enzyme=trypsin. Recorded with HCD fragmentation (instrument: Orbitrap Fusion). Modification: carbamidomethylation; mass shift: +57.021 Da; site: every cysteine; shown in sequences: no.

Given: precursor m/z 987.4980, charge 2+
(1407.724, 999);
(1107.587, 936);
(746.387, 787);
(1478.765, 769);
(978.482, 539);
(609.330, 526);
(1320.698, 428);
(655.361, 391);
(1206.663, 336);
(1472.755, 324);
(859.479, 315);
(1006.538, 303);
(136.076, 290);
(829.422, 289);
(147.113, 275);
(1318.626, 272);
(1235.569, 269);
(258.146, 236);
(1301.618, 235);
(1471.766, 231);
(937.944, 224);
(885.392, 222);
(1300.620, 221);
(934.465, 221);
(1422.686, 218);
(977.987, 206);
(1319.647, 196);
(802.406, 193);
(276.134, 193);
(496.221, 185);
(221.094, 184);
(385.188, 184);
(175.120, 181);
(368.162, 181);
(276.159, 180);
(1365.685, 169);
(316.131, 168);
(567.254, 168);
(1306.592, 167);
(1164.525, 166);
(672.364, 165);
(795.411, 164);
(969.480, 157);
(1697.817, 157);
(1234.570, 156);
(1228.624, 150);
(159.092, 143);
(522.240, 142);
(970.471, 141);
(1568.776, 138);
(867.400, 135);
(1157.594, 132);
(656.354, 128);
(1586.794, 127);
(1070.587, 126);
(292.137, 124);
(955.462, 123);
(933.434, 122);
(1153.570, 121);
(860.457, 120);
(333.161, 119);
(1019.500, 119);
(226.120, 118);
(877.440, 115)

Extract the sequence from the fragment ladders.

Taking the precursor at m/z 987.4980 with its charge of 2+, we get a neutral mass of 1972.981 Da.

y fragments, read from the C-terminus, starting with one water and one proton (19.018):
y1 147.113: +128.095 = K
y2 276.159: +129.046 = E
y 609.330: +333.171 = an unresolved gap
y 746.387: +137.057 = H
y 859.479: +113.092 = L/I
y 1006.538: +147.059 = F
y 1107.587: +101.049 = T
y 1206.663: +99.076 = V
y 1320.698: +114.035 = N
y 1407.724: +87.026 = S
y 1478.765: +71.041 = A
From the last y ion to the whole peptide (MH+): 495.22 = an unresolved gap

The b ions, taken from the N-terminus, build up from a proton (1.007):
b2 221.094: +220.087 = a mass that would fit G + Y
b3 368.162: +147.068 = F
b4 496.221: +128.059 = Q
b5 567.254: +71.033 = A
b 867.400: +300.146 = an unresolved gap
b 1422.686: +555.286 = an unresolved gap

Between the cleavages of b 1422.686 and y 609.330, by the precursor mass: 57.02 = G
Between the cleavages of b 1422.686 and y 276.159, by the precursor mass: 276.15 = a mass that would fit L/I + Y

Result: [220.087 Da]FQASNVTFLHG[276.15 Da]EK, incomplete where a mass is shown. L = Leu or Ile.

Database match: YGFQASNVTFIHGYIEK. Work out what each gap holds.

The gap of 220.087 is YG, calculated 220.085.
The gap of 276.15 is YI, calculated 276.147.
Calculated mass 1972.968 Da; observed 1972.981 Da.

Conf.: 0.99
Annotation: [(147.11, "y1"), (276.16, "y2"), (609.33, "y5"), (746.39, "y6"), (859.48, "y7"), (1006.54, "y8"), (1107.59, "y9"), (1206.66, "y10"), (1320.70, "y11"), (1407.72, "y12"), (1478.77, "y13"), (877.44, "y15++"), (221.09, "b2"), (368.16, "b3"), (496.22, "b4"), (567.25, "b5"), (867.40, "b8"), (1228.62, "b11"), (1365.69, "b12"), (1422.69, "b13"), (258.15, "y2-H2O"), (795.41, "y14-NH3++"), (978.48, "prec-H2O++"), (276.13, "int. FQ"), (136.08, "Imm-Y")]